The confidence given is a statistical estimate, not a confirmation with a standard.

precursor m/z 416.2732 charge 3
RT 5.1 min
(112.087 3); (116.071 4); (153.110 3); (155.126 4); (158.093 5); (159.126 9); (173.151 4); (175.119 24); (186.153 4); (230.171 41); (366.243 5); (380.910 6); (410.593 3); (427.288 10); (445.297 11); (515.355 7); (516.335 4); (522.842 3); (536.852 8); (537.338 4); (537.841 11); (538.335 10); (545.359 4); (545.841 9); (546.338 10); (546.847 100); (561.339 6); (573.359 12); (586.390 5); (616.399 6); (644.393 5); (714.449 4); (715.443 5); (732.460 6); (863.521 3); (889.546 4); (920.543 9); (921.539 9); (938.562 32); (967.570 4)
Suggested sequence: (+229.16)-KSAGAAK(+229.16)R, 80%; K(+229.16)SAGAAK(+229.16)R, 15%
Protein's organism: Homo sapiens
Neutral mass: 1245.798 Da
Peak annotations (top candidate):
112.087	immonium R-NH3
158.093	y1-NH3+
175.119	y1+
230.171	cleaved tag
366.243	y5++
410.593	parent-NH3+++
427.288	b2-H2O+
445.297	b2+
515.355	y2-NH3+
516.335	b3+
536.852	b7++
573.359	b4+
586.390	y3-NH3+
616.399	a5+
644.393	b5+
714.449	y5-NH3+
715.443	b6+
889.546	y7+

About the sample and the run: Organisms in this study: Homo sapiens and Rattus norvegicus. Proteolysis: Arg-C. These are HCD spectra acquired on Orbitrap Fusion Lumos.